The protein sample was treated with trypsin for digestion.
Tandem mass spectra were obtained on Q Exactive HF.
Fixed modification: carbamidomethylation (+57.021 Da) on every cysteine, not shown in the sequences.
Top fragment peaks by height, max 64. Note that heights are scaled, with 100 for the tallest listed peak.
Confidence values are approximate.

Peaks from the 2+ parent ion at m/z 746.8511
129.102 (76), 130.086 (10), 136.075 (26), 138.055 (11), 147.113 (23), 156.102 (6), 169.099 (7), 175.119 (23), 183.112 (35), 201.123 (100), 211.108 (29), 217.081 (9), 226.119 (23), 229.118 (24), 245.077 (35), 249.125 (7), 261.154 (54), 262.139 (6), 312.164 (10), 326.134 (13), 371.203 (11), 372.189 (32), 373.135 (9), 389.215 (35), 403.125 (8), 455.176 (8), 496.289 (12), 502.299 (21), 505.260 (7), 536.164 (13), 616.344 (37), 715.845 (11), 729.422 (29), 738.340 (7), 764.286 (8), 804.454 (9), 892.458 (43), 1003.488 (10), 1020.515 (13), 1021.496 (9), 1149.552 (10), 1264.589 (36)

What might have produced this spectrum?
EVDEQM(diox)LNIQNK, fairly high

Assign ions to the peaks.
147.113 [y1] | 261.154 [y2] | 389.215 [y3] | 502.299 [y4] | 616.344 [y5] | 729.422 [y6] | 892.458 [y7] | 1020.515 [y8] | 1149.552 [y9] | 1264.589 [y10] | 229.118 [b2] | 764.286 [b6] | 129.102 [y1-18] | 130.086 [y1-17] | 371.203 [y3-18] | 372.189 [y3-17] | 1003.488 [y8-17] | 211.108 [b2-18] | 326.134 [b3-18] | 455.176 [b4-18] | 201.123 [a2] | 738.340 [precursor-17^2+] | 217.081 [DE-28 internal] | 245.077 [DE internal] | 373.135 [DEQ internal] | 536.164 [DEQM(diox) internal]

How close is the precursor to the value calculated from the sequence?
Using the theoretical m/z of 746.8510, one obtains an error of +0.1 ppm.